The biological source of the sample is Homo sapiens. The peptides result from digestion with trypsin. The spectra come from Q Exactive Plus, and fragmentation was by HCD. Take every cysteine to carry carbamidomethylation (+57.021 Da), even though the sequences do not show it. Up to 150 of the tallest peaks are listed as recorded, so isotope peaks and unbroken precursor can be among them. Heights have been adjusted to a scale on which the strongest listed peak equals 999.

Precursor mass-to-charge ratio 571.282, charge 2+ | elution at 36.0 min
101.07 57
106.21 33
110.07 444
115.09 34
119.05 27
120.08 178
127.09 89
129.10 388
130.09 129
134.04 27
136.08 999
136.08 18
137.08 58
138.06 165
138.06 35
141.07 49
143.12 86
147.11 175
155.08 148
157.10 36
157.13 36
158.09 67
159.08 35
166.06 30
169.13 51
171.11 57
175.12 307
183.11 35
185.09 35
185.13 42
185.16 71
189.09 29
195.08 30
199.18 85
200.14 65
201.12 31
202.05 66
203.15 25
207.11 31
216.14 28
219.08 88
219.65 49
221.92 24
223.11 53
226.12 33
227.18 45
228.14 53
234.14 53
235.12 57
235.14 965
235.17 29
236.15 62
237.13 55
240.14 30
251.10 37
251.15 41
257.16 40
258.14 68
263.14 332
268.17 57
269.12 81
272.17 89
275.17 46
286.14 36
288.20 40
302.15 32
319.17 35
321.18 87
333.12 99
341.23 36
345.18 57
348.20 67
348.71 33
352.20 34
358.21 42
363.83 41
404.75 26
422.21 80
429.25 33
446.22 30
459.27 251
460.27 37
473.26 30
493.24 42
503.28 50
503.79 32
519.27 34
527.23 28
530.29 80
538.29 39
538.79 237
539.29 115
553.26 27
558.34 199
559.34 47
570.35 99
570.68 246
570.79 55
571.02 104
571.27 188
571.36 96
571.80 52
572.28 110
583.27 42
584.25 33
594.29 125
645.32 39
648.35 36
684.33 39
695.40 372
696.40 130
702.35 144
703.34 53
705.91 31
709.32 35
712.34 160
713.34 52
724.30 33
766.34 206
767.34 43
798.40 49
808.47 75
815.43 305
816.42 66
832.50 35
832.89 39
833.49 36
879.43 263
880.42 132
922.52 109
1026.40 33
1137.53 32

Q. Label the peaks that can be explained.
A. 101.07 [Q immonium], 129.10 [y1-18], 130.09 [y1-17], 136.08 [Y immonium], 137.08 [Y immonium 13C], 147.11 [y1], 235.14 [a2], 236.15 [a2 13C], 257.16 [y2-18], 258.14 [y2-17], 263.14 [b2], 275.17 [y2], 286.14 [internal-LGD], 358.21 [y3-64], 422.21 [y3], 429.25 [y4-64], 493.24 [y4], 530.29 [y5-64], 594.29 [y5], 645.32 [y6-64], 702.35 [b7-18], 703.34 [b7-18 13C], 709.32 [y6], 766.34 [y7], 767.34 [y7 13C], 815.43 [y8-64], 816.42 [y8-64 13C], 879.43 [y8]

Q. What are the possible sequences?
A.
#1 YVLGDTAM[Oxidation]QK, 99%

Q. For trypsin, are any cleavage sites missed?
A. None were missed.